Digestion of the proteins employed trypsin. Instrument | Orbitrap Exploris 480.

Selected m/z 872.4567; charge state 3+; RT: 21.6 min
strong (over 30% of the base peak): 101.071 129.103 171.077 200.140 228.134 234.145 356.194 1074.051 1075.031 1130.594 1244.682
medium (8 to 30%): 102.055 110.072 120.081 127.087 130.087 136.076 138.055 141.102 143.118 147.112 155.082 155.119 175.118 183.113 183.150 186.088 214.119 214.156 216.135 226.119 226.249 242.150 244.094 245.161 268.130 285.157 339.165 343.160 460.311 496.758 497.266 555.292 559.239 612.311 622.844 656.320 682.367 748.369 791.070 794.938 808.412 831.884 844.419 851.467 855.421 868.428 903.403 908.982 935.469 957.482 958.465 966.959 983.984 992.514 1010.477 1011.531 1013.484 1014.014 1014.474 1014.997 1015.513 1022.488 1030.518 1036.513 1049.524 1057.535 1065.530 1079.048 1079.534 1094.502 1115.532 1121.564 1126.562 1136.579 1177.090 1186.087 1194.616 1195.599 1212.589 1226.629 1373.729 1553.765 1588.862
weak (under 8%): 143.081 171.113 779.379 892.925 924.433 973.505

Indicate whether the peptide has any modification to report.
No.

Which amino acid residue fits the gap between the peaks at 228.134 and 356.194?
Observed 128.060, residue mass 128.059, matched to glutamine (Q).

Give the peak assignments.
200.140 a_2 | 1074.051 y_19++ | 356.194 b_3 | 101.071 immonium Q | 129.103 y_1-H2O | 1130.594 y_20++ | 1244.682 y_11 | 228.134 b_2 | 234.145 y_2 | 147.112 y_1 | 1186.087 y_21-NH3++ | 1194.616 y_21++ | 851.467 y_15++ | 622.844 y_11++ | 1065.530 y_19-NH3++ | 1030.518 y_18++ | 339.165 b_3-NH3 | 1373.729 y_12 | 908.982 y_16++ | 1121.564 y_20-H2O++ | 460.311 y_4 | 1010.477 b_9-NH3 | 130.087 y_1-NH3 | 1226.629 b_22-NH3++ | 1588.862 y_14 | 1126.562 b_20-NH3++ | 102.055 immonium E | 794.938 y_14++ | 216.135 y_2-H2O | 973.505 y_17++

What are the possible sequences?
  NLQISNEDLSKEPSISREDLISK [very strong, 99%]